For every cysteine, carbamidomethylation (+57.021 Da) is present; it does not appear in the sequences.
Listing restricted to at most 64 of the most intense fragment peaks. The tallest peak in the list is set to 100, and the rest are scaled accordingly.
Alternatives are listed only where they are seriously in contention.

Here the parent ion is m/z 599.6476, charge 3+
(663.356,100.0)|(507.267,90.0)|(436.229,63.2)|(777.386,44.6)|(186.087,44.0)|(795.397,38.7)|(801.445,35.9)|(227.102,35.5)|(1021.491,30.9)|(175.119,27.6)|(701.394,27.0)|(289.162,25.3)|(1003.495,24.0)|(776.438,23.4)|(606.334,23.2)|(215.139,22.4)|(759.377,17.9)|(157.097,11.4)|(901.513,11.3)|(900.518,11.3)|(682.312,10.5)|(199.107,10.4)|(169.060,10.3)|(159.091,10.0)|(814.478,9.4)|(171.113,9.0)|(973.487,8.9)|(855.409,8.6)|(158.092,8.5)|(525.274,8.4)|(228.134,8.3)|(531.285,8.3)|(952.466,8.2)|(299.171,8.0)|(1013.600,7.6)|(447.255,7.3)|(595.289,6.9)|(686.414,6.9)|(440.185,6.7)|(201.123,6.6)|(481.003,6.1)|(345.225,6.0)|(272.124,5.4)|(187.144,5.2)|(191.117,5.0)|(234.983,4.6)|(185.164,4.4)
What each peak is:
175.119  y1 +R
289.162  y3 +GG
436.229  y4 +F
507.267  y5 +A
606.334  y6 +V
663.356  y7 +G
776.438  y8 +I
682.312  b6
795.397  b7 +L
1021.491  b9 +PE
158.092  y1-NH3
777.386  b7-H2O
215.139  a2
157.097  internal GV
171.113  internal IG
199.107  internal PE-CO
201.123  internal SL
227.102  internal PE
228.134  internal GVA
440.185  internal TNHS
Suggested sequence: ELTNHSLPEIGVAFGGR (confident, 99%)
Modifications: none
Bond coverage: 9 of 16
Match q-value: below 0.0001
Measured neutral mass: 1795.921 Da

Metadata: The sample analysed here came from Pseudomonas aeruginosa PAO1. Conditions of this sample: material: cells; medium: M9 minimal medium; time: 16 h (mid-log phase). Proteins were digested with trypsin. Acquisition instrument: Q Exactive.